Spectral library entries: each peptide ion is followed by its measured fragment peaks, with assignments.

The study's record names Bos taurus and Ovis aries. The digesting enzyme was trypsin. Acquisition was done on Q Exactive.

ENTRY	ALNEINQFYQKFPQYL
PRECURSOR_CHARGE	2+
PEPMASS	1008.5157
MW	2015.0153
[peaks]
157.133 | 16 "a2"
185.128 | 17 "b2"
197.128 | 10
198.123 | 13 "internal PQ-CO"
213.123 | 59
216.098 | 8 "internal NE-CO"
226.085 | 16
226.118 | 100 "internal PQ"
228.134 | 8 "internal LN"
229.155 | 8
243.109 | 13 "internal NQ"
244.092 | 43 "internal NE"
292.129 | 13 "internal YQ"
295.165 | 14 "y2"
299.171 | 28 "b3"
339.167 | 8 "internal LNE-H2O"
357.176 | 26 "internal LNE"
389.181 | 33 "internal PQY"
390.178 | 17 "internal NQF"
400.219 | 13 "a4"
405.212 | 8 "y3-H2O"
411.186 | 12 "b4-NH3"
420.224 | 7 "internal YQK"
428.213 | 60 "b4"
496.276 | 11
503.250 | 18 "y4-NH3"
513.304 | 11 "a5"
520.276 | 88 "y4"
541.298 | 15 "b5"
567.293 | 21 "internal FYQK"
638.344 | 9
667.344 | 25 "y5"
696.348 | 7
714.360 | 17
766.375 | 13 "b7-NH3"
783.401 | 13 "b7"
792.396 | 9
795.440 | 31 "y6"
809.389 | 8
825.390 | 10
842.416 | 9
906.469 | 9 "y7-NH3"
913.438 | 14 "b8-NH3"
923.498 | 11 "y7"
930.466 | 14 "b8"
938.451 | 12
939.431 | 11
955.472 | 8
956.460 | 35
1069.545 | 11
1086.562 | 18 "y8"
1093.526 | 8 "b9"
1181.577 | 7
1221.591 | 7 "b10"
1233.629 | 12 "y9"
1248.752 | 7
1344.650 | 9 "y10-NH3"
1468.766 | 7 "a12"
1475.733 | 19 "y11"
1478.738 | 13 "b12-H2O"
1479.736 | 15 "b12-NH3"
1496.752 | 43 "b12"
1775.923 | 9
1776.930 | 13
P(correct): 0.99

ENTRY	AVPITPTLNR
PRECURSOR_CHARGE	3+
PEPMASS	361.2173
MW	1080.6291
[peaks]
84.045 | 3
84.081 | 4
86.097 | 28 "imm L/I"
112.087 | 2 "imm R-NH3"
115.087 | 4
116.071 | 3
120.081 | 2
127.087 | 2
129.102 | 4
136.076 | 3
143.118 | 100 "a2"
158.092 | 2 "y1-NH3"
171.113 | 27 "b2"
175.119 | 13 "y1"
177.131 | 2
181.097 | 2 "internal TP-H2O"
183.149 | 74 "internal PI-CO"
187.144 | 3 "internal IT-CO"
191.128 | 8
198.123 | 4
199.107 | 4 "internal TP"
211.144 | 37 "internal PI"
214.634 | 3
215.139 | 9 "internal IT"
226.118 | 11
232.646 | 6
246.123 | 2
247.107 | 2
255.108 | 2
264.134 | 3
268.165 | 8 "b3"
272.135 | 8 "y2-NH3"
275.191 | 2
282.144 | 1
289.161 | 19 "y2"
289.189 | 4
294.180 | 7 "internal PIT-H2O"
298.511 | 9
300.676 | 8 "y5²⁺"
312.191 | 24 "internal PIT"
342.193 | 2 "y6-H2O²⁺"
351.201 | 2 "y6²⁺"
365.217 | 2
385.217 | 3 "y3-NH3"
398.735 | 2 "y7-H2O²⁺"
402.245 | 23 "y3"
447.261 | 3 "y8-H2O²⁺"
485.282 | 3 "y4-H2O"
486.270 | 2 "y4-NH3"
492.282 | 4
503.292 | 16 "y4"
510.290 | 2 "internal PITPT"
513.276 | 4
582.334 | 15 "y5-H2O"
583.328 | 7
600.345 | 43 "y5"
639.356 | 6
657.366 | 13
665.369 | 2
683.382 | 10 "y6-H2O"
684.377 | 5
701.392 | 30 "y6"
796.468 | 4 "y7-H2O"
814.476 | 9 "y7"
P(correct): 0.99

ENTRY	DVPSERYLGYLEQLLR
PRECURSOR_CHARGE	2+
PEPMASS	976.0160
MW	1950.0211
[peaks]
158.092 | 1 "y1-NH3"
175.118 | 12 "y1"
187.107 | 5 "a2"
215.102 | 1 "b2"
271.175 | 2 "y2-NH3"
288.202 | 1 "y2"
384.259 | 1 "y3-NH3"
401.285 | 1 "y3"
453.205 | 3
529.344 | 9 "y4"
604.798 | 1
616.270 | 2
658.386 | 1 "y5"
668.828 | 2
684.327 | 2 "b6"
712.405 | 8 "y11²⁺"
729.352 | 1
771.469 | 2 "y6"
860.453 | 11 "y14-NH3²⁺"
868.966 | 14 "y14²⁺"
909.497 | 2 "y15-H2O²⁺"
909.993 | 4 "y15-NH3²⁺"
918.502 | 100 "y15²⁺"
934.533 | 2 "y7"
945.506 | 2
955.001 | 2
960.476 | 2 "b8"
961.008 | 1
967.010 | 4 "precursor-H2O²⁺"
967.504 | 13 "precursor-NH3²⁺"
991.551 | 7 "y8"
1104.636 | 4 "y9"
1180.557 | 2 "b10"
1267.700 | 6 "y10"
1293.647 | 2 "b11"
1307.661 | 1
1406.769 | 1 "y11-NH3"
1422.687 | 6 "b12"
1550.742 | 2 "b13"
1622.855 | 2 "y13-NH3"
1663.837 | 2 "b14"
1719.898 | 2 "y14-NH3"
1748.905 | 1 "a15"
1749.929 | 2
1776.915 | 3 "b15"
P(correct): 0.99